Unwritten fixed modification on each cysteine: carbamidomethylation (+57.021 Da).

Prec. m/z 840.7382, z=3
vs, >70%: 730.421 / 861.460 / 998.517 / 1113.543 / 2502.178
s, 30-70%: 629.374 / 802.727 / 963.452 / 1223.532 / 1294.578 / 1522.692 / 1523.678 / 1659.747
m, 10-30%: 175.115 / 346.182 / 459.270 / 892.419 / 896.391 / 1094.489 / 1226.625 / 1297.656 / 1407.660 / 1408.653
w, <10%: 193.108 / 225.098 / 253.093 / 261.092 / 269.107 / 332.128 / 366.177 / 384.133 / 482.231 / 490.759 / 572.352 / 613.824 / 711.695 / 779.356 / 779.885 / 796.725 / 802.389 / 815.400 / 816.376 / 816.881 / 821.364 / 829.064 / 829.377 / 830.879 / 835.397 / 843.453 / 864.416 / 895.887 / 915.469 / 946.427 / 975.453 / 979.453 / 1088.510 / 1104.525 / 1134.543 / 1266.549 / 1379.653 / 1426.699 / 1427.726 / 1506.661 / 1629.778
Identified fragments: 346.18 (y3), 459.27 (y4), 572.35 (y5), 629.37 (y6), 730.42 (y7), 861.46 (y8), 998.52 (y9), 1113.54 (y10), 1226.63 (y11), 613.82 (y11++), 1297.66 (y12), 1426.70 (y13), 892.42 (b8), 963.45 (b9), 482.23 (b9++), 1094.49 (b10), 1223.53 (b11), 1294.58 (b12), 1407.66 (b13), 1522.69 (b14), 1659.75 (b15), 895.89 (b16++), 946.43 (b17++), 843.45 (y8-H2O), 490.76 (y9-H2O++), 821.36 (b15-H2O++), 864.42 (a8), 225.10 (internal-DH-CO), 253.09 (internal-DH), 261.09 (internal-ME), 269.11 (internal-HM), 332.13 (internal-AME), 366.18 (internal-IDH), 384.13 (internal-DHM), 1408.65 (b13 isotope)
First choice: N[+0.9840]GTDRFSLAMEAIDHMTGLLGNR
Certainty: 95%
Monoisotopic mass: 2519.1897 Da; Matched intensity: 73%; Cleavages seen: 13 of 22; Source protein: Phosphoketolase (SMACR_06396, A0A8S8ZI62); Protein positions: 751-773; Protein's organism: Sordaria macrospora; Measured neutral mass: 2519.193 Da

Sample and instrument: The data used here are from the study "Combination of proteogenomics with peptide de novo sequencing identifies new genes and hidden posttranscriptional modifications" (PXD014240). Species of origin: Sordaria macrospora. Sample conditions: strain: R19027 (wild type); genotype: wild type; genome: PRJNA391581; material: mycelium; time: 7 days; medium: BMM liquid medium; method: trypsin digestion, pH 8. Proteolysis: trypsin.